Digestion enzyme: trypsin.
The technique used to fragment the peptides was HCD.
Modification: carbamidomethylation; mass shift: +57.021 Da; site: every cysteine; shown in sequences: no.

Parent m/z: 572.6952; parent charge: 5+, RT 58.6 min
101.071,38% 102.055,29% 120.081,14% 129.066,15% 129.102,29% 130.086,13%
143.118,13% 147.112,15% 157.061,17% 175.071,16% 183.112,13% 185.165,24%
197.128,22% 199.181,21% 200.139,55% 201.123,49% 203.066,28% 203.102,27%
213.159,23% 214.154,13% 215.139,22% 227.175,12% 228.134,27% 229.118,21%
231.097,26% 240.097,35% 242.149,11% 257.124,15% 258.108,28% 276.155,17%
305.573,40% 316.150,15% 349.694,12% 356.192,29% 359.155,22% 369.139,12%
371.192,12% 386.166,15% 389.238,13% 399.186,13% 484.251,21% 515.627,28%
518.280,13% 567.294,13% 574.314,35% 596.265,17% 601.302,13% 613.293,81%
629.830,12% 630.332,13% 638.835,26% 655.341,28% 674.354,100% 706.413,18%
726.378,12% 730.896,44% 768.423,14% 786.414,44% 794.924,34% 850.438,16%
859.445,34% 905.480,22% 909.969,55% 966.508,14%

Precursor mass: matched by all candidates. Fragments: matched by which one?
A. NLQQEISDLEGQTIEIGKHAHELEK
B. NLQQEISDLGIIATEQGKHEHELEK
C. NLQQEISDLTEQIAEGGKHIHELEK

Result: C, NLQQEISDLTEQIAEGGKHIHELEK.

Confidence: confident, 99%
Annotation: 147.112 y1, 276.155 y2, 389.238 y3, 518.280 y4, 655.341 y5, 768.423 y6, 905.480 y7, 574.314 y10^2+, 638.835 y11^2+, 674.354 y12^2+, 730.896 y13^2+, 794.924 y14^2+, 859.445 y15^2+, 909.969 y16^2+, 966.508 y17^2+, 228.134 b2, 356.192 b3, 484.251 b4, 613.293 b5, 726.378 b6, 129.102 y1-H2O, 130.086 y1-NH3, 629.830 y11-H2O^2+, 786.414 y14-NH3^2+, 850.438 y15-H2O^2+, 596.265 b5-NH3, 200.139 a2, 175.071 internal SD-CO, 183.112 internal IS-H2O, 197.128 internal LT-H2O, 201.123 internal IS, 203.066 internal SD, 203.102 internal TE-CO, 214.154 internal LQ-CO, 215.139 internal LT, 229.118 internal DL, 231.097 internal TE, 240.097 internal QE-H2O, 242.149 internal LQ, 257.124 internal QQ, 258.108 internal QE, 316.150 internal ISD, 359.155 internal TEQ, 371.192 internal QEI, 386.166 internal QQE, 101.071 imm(Q), 102.055 imm(E), 630.332 y11-H2O^2+ iso1